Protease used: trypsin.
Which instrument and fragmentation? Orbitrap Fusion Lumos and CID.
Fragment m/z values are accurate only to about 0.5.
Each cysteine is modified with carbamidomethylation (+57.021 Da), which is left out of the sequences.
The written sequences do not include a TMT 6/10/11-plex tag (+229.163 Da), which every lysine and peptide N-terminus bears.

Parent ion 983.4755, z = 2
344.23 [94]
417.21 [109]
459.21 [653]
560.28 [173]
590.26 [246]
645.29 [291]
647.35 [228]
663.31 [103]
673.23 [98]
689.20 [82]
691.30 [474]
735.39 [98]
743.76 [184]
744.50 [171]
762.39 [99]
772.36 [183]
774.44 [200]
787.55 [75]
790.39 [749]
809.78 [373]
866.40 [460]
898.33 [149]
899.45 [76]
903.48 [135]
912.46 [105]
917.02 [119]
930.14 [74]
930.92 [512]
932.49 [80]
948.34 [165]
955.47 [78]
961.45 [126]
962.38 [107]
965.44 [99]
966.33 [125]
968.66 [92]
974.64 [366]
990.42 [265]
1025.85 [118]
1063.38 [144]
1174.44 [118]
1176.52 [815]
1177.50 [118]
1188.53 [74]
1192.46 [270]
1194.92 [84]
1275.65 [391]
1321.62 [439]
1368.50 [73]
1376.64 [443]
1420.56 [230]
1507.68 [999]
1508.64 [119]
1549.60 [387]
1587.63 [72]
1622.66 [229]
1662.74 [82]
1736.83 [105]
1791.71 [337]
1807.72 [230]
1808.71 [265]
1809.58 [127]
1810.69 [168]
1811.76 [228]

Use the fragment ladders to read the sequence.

The precursor has m/z 983.4755 and charge 2+, which gives a neutral mass of 1964.936 Da.

Reading the y ions from the C-terminus, with water plus a proton (19.018) as the start:
y? 417.21: +398.19 = a gap of unknown composition
y? 645.29: +228.08 = a gap that may be D + L/I, or E + V, or M + P, or N + N (this step gives no order)
y? 774.44: +129.15 = E
y? 903.48: +129.04 = E
y? 990.42: +86.94 = S
y? 1176.52: +186.10 = W
y? 1275.65: +99.13 = V
y? 1376.64: +100.99 = T
y? 1507.68: +131.04 = M
y? 1622.66: +114.98 = D
End of the y ladder to MH+: 343.28 = N with the terminal +229.16

b-ion ladder, read starting at the N-terminus, from a single proton (1.007):
b1 344.23: +343.22 = N with the terminal +229.16
b2 459.21: +114.98 = D
b3 590.26: +131.05 = M
b4 691.30: +101.04 = T
b5 790.39: +99.09 = V
b7 1063.38: +272.99 = a gap that may be C(+57.02) + L/I, or S + W (this step gives no order)
b8 1192.46: +129.08 = E
b9 1321.62: +129.16 = E
b10 1420.56: +98.94 = V
b11 1549.60: +129.04 = E
b12 1662.74: +113.14 = L/I
b13 1791.71: +128.97 = E
How far from the last b ion to MH+ minus water? 156.22 = R

The matching peptide is NDMTVWSEEVEIER; 1964.935 Da is its calculated mass. Telling L from I takes more than these masses.

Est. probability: 0.99
Assignments: 344.23: b1, 417.21: y3, 459.21: b2, 590.26: b3, 645.29: y5, 663.31: a4, 673.23: b4-H2O, 691.30: b4, 762.39: a5, 772.36: b5-H2O, 774.44: y6, 790.39: b5, 903.48: y7, 974.64: parent-H2O²⁺, 990.42: y8, 1063.38: b7, 1174.44: b8-H2O, 1176.52: y9, 1177.50: y9 13C, 1192.46: b8, 1275.65: y10, 1321.62: b9, 1376.64: y11, 1420.56: b10, 1507.68: y12, 1508.64: y12 13C, 1549.60: b11, 1622.66: y13, 1662.74: b12, 1791.71: b13